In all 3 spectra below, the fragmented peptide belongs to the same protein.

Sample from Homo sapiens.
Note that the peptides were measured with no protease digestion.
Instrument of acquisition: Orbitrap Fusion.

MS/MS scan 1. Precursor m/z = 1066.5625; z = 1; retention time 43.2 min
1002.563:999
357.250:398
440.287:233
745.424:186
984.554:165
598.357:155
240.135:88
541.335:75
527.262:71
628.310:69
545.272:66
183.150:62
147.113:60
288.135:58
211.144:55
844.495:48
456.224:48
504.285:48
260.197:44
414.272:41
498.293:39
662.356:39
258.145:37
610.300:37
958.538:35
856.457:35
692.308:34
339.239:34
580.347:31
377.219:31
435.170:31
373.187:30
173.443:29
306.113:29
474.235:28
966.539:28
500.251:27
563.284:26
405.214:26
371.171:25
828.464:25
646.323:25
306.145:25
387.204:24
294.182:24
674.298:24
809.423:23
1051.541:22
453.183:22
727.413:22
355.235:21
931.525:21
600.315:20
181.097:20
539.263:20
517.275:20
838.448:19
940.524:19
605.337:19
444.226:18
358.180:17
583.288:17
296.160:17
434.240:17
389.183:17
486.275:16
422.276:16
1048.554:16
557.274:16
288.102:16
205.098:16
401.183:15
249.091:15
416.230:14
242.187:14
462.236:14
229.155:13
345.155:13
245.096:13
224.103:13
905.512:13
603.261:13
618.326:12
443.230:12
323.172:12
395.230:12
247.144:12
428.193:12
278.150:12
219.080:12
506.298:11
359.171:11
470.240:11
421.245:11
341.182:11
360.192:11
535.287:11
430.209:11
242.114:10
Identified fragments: 1002.563: precursor-CH4SO, 357.250: y3, 440.287: y4-CH4SO, 745.424: y7-CH4SO, 598.357: y6-CH4SO, 541.335: y5-CH4SO, 545.272: b6-H2O, 147.113: y1, 844.495: y8-CH4SO, 504.285: y4, 260.197: y2, 662.356: y6, 258.145: b3, 856.457: b9-CH4SO, 692.308: b7-H2O, 339.239: y3-H2O, 377.219: a4, 563.284: b6, 405.214: b4, 646.323: b7-CH4SO, 809.423: y7, 931.525: y9-CH4SO, 605.337: y5, 444.226: b5-H2O, 434.240: a5, 486.275: y4-H2O, 1048.554: precursor-H2O, 242.187: y2-H2O, 462.236: b5, 535.287: a6
Peptide: ASVFGTM(ox)PLK
ID confidence: firm, 99%
Also possible: n/a

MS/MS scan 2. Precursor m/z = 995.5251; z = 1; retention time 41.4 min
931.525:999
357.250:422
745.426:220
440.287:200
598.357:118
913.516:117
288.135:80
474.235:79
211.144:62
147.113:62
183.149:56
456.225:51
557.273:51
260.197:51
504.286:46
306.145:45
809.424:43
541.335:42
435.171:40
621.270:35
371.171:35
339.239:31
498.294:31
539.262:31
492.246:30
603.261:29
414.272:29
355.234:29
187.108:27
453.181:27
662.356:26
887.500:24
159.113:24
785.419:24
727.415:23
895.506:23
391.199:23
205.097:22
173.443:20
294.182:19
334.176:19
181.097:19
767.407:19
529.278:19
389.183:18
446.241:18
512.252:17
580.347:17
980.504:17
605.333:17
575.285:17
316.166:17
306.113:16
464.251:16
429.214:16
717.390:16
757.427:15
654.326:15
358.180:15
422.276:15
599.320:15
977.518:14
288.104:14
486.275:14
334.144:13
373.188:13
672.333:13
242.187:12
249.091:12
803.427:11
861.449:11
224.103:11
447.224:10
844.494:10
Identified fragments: 931.525: precursor-CH4SO, 357.250: y3, 745.426: y7-CH4SO, 440.287: y4-CH4SO, 598.357: y6-CH4SO, 288.135: int(FGT-H2O), 474.235: b5-H2O, 147.113: y1, 260.197: y2, 504.286: y4, 306.145: int(FGT), 809.424: y7, 541.335: y5-CH4SO, 621.270: b6-H2O, 339.239: y3-H2O, 492.246: b5, 187.108: b2, 453.181: int(FGTM(ox)), 662.356: y6, 159.113: a2, 785.419: b8-CH4SO, 391.199: b4, 334.176: b3, 605.333: y5, 575.285: b6-CH4SO, 306.113: int(GTM(ox)), 464.251: a5, 358.180: int(M(ox)PL), 977.518: precursor-H2O, 288.104: int(GTM(ox)-H2O), 486.275: y4-H2O, 373.188: b4-H2O, 672.333: b7-CH4SO, 242.187: y2-H2O, 844.494: y8-CH4SO
Peptide: SVFGTM(ox)PLK
ID confidence: firm, 99%
Also possible: n/a

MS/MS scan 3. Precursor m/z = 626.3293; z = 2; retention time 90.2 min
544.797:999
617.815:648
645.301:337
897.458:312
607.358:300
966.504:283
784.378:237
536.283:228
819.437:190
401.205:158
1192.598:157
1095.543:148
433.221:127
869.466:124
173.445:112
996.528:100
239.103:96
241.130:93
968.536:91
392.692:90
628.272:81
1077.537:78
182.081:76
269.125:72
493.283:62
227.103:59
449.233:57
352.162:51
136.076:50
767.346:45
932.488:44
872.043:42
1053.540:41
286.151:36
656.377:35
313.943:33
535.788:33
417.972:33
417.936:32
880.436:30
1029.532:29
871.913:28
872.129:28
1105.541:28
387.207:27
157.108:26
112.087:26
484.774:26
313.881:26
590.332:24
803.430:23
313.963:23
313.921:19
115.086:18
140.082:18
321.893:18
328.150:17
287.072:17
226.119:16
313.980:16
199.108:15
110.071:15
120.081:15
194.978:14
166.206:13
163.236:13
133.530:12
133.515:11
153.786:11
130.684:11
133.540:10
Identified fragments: 617.815: precursor-NH3²⁺, 645.301: b5, 897.458: b7-NH3, 607.358: y5, 966.504: y8, 784.378: b6-NH3, 819.437: y7, 401.205: b6²⁺, 1095.543: y9, 433.221: b3, 996.528: b8-NH3, 239.103: y2, 392.692: b6-NH3²⁺, 628.272: b5-NH3, 1077.537: y9-H2O, 182.081: y1, 269.125: b2-NH3, 449.233: b7-NH3²⁺, 136.076: imm(Y), 1053.540: b9-NH3, 286.151: b2, 535.788: b9²⁺, 112.087: imm(R-NH3), 590.332: y5-NH3, 120.081: imm(F)
Peptide: REFPDRLVGY
ID confidence: firm, 99%
Also possible: n/a

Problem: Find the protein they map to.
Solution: Exostosin-2 (EXT2, Q93063).

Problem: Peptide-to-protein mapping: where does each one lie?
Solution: REFPDRLVGY (557-566), ASVFGTMPLK (681-690), SVFGTMPLK (682-690).

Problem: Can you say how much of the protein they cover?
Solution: They account for 20 of the protein's 718 residues (3%).